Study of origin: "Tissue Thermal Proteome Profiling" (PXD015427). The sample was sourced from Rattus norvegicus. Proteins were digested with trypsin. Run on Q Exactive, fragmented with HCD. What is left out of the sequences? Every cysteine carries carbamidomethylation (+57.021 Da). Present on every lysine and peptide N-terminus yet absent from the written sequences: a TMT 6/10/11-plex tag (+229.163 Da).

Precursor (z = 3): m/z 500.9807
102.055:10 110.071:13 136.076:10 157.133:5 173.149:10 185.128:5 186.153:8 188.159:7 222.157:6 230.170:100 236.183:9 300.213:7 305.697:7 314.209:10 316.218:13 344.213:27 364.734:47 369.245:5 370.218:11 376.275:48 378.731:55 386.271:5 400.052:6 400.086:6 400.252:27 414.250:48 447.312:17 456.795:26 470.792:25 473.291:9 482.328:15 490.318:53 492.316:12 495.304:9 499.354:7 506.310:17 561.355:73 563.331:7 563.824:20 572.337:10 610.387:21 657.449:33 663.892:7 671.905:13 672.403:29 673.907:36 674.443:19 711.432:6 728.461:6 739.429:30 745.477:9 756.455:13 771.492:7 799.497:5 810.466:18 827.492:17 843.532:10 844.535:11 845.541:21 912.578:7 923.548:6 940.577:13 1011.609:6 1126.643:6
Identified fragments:
mz,ion
376.275,y1 +K
490.318,y2 +N
561.355,y3 +A
674.443,y4 +L
745.477,y5 +A
386.271,b1 +R
499.354,b2 +L
314.209,b3^2+ +Q
756.455,b4 +E
378.731,b4^2+
827.492,b5 +A
414.250,b5^2+
940.577,b6 +L
470.792,b6^2+
1011.609,b7 +A
506.310,b7^2+
563.331,b8^2+ +N
473.291,y2-NH3
482.328,b2-NH3
610.387,b3-NH3
305.697,b3-NH3^2+
739.429,b4-NH3
370.218,b4-NH3^2+
810.466,b5-NH3
923.548,b6-NH3
728.461,a4
799.497,a5
912.578,a6
495.304,p-NH3^3+
157.133,internal-AL-CO
185.128,internal-AL
102.055,immonium E
230.170,intact tag
Match: RLQEALANK
Confidence: very high
Error: +0.9 ppm; Taxon: Rattus norvegicus; Measured neutral mass: 1499.920 Da